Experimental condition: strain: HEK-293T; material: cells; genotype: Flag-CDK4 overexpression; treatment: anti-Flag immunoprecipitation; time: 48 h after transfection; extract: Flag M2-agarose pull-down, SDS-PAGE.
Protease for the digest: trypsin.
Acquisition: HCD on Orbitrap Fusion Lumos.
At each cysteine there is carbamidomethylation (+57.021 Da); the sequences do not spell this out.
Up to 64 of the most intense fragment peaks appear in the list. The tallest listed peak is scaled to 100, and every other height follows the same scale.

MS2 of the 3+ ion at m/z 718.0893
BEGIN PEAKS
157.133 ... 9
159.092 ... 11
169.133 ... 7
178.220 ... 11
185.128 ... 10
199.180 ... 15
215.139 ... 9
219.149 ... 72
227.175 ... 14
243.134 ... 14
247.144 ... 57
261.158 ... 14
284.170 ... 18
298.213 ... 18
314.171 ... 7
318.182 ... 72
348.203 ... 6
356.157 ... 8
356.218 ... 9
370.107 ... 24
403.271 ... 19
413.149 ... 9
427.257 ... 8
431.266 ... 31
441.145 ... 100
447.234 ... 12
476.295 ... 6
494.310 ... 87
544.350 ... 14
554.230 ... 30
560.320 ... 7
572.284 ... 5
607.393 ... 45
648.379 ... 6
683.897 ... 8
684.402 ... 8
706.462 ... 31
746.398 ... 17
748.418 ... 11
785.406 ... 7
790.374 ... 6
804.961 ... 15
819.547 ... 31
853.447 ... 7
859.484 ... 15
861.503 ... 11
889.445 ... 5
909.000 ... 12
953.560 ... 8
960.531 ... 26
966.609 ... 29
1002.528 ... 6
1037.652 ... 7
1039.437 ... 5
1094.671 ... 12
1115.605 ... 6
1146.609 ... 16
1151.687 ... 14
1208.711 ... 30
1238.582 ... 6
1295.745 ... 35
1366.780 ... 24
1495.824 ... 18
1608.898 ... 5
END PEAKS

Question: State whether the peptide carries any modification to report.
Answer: No.

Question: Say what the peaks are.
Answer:
- 284.170: y2
- 494.310: y4
- 607.393: y5
- 706.462: y6
- 819.547: y7
- 966.609: y8
- 1037.652: y9
- 1094.671: y10
- 1151.687: y11
- 1208.711: y12
- 1295.745: y13
- 648.379: y13^2
- 1366.780: y14
- 683.897: y14^2
- 1495.824: y15
- 748.418: y15^2
- 1608.898: y16
- 804.961: y16^2
- 861.503: y17^2
- 953.560: y19^2
- 247.144: b2
- 318.182: b3
- 431.266: b4
- 544.350: b5
- 1115.605: b12
- 476.295: y4-H2O
- 219.149: a2
- 403.271: a4
- 157.133: int AI-CO
- 185.128: int AI
- 199.180: int II-CO
- 215.139: int IE-CO
- 227.175: int II
- 243.134: int IE
- 261.158: int FL
- 298.213: int AII
- 314.171: int IEA
- 348.203: int PLH
- 356.218: int IIE
- 427.257: int IIEA
- 684.402: y14^2 13C

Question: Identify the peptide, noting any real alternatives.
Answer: FVAIIIEASGGGAFLVLPLHK
P(correct): 0.99

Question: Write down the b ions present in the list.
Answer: b2, b3, b4, b5 and b12.